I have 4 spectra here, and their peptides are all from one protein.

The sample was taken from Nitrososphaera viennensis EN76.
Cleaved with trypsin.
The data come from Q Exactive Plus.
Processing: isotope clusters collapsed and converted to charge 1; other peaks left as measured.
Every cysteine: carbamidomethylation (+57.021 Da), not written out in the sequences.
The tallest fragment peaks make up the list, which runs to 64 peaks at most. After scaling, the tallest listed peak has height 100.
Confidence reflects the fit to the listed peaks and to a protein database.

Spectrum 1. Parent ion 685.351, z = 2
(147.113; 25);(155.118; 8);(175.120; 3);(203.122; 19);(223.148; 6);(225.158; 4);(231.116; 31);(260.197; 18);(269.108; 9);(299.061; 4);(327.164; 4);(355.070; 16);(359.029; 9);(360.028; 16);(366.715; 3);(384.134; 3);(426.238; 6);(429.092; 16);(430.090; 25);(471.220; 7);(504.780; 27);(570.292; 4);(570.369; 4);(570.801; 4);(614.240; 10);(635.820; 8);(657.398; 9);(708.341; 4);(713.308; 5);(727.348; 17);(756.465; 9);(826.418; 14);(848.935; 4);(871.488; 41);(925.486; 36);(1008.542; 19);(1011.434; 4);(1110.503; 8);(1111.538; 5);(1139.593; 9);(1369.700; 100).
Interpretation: VMMHDVSGPGVIK (0.99)
Matched peaks: 147.113: y1; 203.122: a2; 231.116: b2; 260.197: y2; 269.108: int. MH; 384.134: int. MHD; 504.780: y10 2+; 570.292: y11 2+; 570.369: y6; 614.240: b5; 635.820: y12 2+; 657.398: y7; 713.308: b6; 756.465: y8; 871.488: y9; 1008.542: y10; 1011.434: b10; 1110.503: b11; 1139.593: y11; 1369.700: p

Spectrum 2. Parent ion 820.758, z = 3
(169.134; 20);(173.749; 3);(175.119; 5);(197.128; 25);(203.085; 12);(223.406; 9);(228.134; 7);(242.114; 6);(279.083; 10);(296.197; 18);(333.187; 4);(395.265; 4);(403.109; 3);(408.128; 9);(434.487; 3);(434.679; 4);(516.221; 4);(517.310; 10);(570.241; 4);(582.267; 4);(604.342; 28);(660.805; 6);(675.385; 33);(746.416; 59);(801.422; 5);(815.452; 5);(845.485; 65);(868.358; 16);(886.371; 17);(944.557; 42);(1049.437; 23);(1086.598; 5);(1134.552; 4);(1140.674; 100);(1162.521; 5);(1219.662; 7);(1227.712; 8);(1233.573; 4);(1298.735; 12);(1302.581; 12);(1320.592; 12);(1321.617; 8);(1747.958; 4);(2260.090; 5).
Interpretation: M(+15.99)GHVESQTYLASPVVVAASAITGR (0.98)
Matched peaks: 169.134: int. PV-CO; 175.119: y1; 197.128: int. PV; 296.197: int. PVV; 333.187: y3; 395.265: int. PVVV; 434.679: b8-H2O 2+; 516.221: b9-H2O 2+; 517.310: y5; 570.241: b5; 604.342: y6; 660.805: b12 2+; 675.385: y7; 746.416: y8; 845.485: y9; 868.358: b8-H2O; 886.371: b8; 944.557: y10; 1049.437: b9; 1140.674: y12; 1162.521: b10; 1227.712: y13; 1233.573: b11; 1298.735: y14; 1302.581: b12-H2O; 1320.592: b12

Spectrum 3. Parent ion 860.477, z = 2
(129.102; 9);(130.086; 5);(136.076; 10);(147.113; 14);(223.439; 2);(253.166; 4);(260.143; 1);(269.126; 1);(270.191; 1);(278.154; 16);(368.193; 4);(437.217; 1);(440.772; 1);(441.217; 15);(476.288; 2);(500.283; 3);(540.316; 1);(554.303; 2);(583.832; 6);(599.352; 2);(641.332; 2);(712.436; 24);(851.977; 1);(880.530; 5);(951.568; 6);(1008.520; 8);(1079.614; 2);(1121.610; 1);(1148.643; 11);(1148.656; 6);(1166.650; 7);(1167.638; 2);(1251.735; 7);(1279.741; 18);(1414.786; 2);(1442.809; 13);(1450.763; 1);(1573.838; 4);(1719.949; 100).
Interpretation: IRTEVLPAAQSIYMK (0.99)
Matched peaks: 129.102: y1-H2O; 130.086: y1-NH3; 136.076: imm Y; 147.113: y1; 253.166: b2-NH3; 260.143: y2-H2O; 270.191: b2; 278.154: y2; 368.193: int. PAAQ; 440.772: b8 2+; 441.217: y3; 476.288: b9 2+; 500.283: b4; 540.316: b10 2+; 554.303: y4; 583.832: b11 2+; 599.352: b5; 641.332: y5; 712.436: b6; 851.977: p-NH3 2+; 880.530: b8; 951.568: b9; 1008.520: y9; 1079.614: b10; 1121.610: y10; 1148.643: b11-H2O; 1166.650: b11; 1279.741: b12; 1442.809: b13; 1450.763: y13; 1573.838: b14; 1719.949: p

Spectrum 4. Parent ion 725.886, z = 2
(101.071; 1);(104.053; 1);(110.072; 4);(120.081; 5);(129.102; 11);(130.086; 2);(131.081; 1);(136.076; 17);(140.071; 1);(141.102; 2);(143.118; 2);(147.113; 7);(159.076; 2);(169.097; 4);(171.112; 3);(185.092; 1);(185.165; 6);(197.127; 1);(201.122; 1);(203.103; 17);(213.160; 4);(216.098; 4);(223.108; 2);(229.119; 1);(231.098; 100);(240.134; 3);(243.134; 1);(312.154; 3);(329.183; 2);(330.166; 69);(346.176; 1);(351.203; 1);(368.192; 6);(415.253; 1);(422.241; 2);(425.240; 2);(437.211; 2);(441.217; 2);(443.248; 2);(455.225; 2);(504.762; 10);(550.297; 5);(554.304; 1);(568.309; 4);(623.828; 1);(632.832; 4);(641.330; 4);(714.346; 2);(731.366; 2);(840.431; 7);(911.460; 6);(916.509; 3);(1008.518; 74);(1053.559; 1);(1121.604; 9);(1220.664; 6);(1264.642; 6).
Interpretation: TEVLPAAQSIYMK (0.99)
Matched peaks: 101.071: imm Q; 104.053: imm M; 129.102: y1-H2O; 130.086: y1-NH3; 136.076: imm Y; 141.102: int. PA-CO; 147.113: y1; 169.097: int. PA; 185.165: int. VL-CO; 201.122: int. SI; 203.103: a2; 213.160: int. VL; 216.098: int. QS; 229.119: int. EV; 231.098: b2; 240.134: int. PAA; 312.154: b3-H2O; 329.183: int. QSI; 330.166: b3; 368.192: int. PAAQ; 415.253: a4; 425.240: b4-H2O; 441.217: y3; 443.248: b4; 455.225: int. PAAQS; 504.762: y9 2+; 554.304: y4; 568.309: int. PAAQSI; 641.330: y5; 840.431: y7; 911.460: y8; 1008.518: y9; 1121.604: y10; 1220.664: y11

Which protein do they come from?
3-isopropylmalate dehydratase large subunit (leuC2, A0A060HQ52).

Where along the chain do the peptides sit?
VMMHDVSGPGVIK (79-91), IRTEVLPAAQSIYMK (376-390), TEVLPAAQSIYMK (378-390), MGHVESQTYLASPVVVAASAITGR (441-464).

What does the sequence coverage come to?
The covered part amounts to 52 of 473 residues (11%).